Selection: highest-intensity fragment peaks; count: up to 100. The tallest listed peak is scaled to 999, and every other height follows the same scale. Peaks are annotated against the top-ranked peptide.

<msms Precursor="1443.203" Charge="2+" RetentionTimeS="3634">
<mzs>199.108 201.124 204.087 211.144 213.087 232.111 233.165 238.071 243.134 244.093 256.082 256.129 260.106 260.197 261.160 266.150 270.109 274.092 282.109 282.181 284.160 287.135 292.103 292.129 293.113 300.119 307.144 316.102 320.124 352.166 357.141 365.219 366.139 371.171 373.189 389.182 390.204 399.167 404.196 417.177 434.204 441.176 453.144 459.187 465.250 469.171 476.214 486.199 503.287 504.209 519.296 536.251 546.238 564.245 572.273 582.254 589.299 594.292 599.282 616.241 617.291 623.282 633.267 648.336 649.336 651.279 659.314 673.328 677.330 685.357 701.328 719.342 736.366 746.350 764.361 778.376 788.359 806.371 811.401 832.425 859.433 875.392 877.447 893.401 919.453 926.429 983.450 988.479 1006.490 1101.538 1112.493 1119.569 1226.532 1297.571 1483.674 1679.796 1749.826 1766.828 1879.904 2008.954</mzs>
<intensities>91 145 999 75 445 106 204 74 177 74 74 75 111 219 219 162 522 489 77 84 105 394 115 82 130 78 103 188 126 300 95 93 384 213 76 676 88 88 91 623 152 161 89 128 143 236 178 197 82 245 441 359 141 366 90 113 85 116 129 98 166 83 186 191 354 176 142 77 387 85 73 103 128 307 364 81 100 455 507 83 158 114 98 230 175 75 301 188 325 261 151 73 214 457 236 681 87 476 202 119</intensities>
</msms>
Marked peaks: 260.197 y2, 519.296 y4, 648.336 y5, 811.401 y6, 926.429 y7, 983.450 y8, 1112.493 y9, 1226.532 y10, 1297.571 y11, 1483.674 y13, 1679.796 y15, 1766.828 y16, 1879.904 y17, 2008.954 y18, 201.124 b2, 617.291 b6, 764.361 b7, 877.447 b8, 1006.490 b9, 1119.569 b10, 599.282 b6-H2O, 746.350 b7-H2O, 859.433 b8-H2O, 988.479 b9-H2O, 589.299 a6, 736.366 a7, 266.150 int. SPV-H2O, 270.109 int. PDG, 282.109 int. SPD-H2O, 284.160 int. SPV, 300.119 int. SPD, 320.124 int. DGF, 352.166 int. GFF, 357.141 int. SPDG, 373.189 int. C(+57.02)VI, 390.204 int. FLE, 417.177 int. PDGF, 453.144 int. YEC(+57.02), 465.250 int. GFFL, 503.287 int. FLEI, 564.245 int. PDGFF, 677.330 int. PDGFFL
Candidate: LSPDGFFLEISPVSVANEGDYEC(+57.02)VIK (99%)
PTMs: carbamidomethylation on C23 | Calculated monoisotopic mass: 2884.3841 Da | Intensity explained: 47% | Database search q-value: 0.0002 | Precursor neutral mass: 2884.391 Da | Order not fixed by the main ion series: L1-S2, P3-F6, P12-V13, S14-V15, C23-V24, I25-K26

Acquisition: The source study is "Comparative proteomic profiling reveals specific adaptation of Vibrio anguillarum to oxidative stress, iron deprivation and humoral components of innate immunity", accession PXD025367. Sample details: organism: Vibrio anguillarum. Proteins were subjected to digestion with trypsin. Which instrument and fragmentation? Q Exactive and HCD.